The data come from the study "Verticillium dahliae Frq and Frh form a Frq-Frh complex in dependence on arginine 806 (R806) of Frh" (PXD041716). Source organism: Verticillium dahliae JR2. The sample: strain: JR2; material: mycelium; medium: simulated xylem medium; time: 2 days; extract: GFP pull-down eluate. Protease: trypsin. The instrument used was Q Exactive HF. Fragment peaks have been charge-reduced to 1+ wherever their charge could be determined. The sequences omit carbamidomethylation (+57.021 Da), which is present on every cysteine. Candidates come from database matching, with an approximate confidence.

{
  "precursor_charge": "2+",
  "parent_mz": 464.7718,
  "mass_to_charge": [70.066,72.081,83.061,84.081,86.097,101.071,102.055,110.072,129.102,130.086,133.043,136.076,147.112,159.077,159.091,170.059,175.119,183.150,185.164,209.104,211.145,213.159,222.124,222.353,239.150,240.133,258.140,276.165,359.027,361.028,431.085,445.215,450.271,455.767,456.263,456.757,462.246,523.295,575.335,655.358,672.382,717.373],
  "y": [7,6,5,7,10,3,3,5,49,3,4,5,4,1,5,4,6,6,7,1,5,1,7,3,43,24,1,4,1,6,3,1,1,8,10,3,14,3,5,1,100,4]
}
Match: QKPIWTR
Match confidence: 98%
Calculated mass: 927.5290 Da
Mass error: +0.0 ppm
Neutral mass: 927.529 Da
Peak assignments:
672.382  y5
239.150  b2-H2O
240.133  b2-NH3
462.246  y3
86.097  imm L/I
456.263  p-NH3++
455.767  p-H2O++
84.081  imm K-NH3
70.066  imm P
183.150  internal PI-CO
175.119  y1
211.145  internal PI
159.091  imm W
575.335  y4
276.165  y2
101.071  a1
655.358  y5-NH3
450.271  b4-NH3
445.215  y3-NH3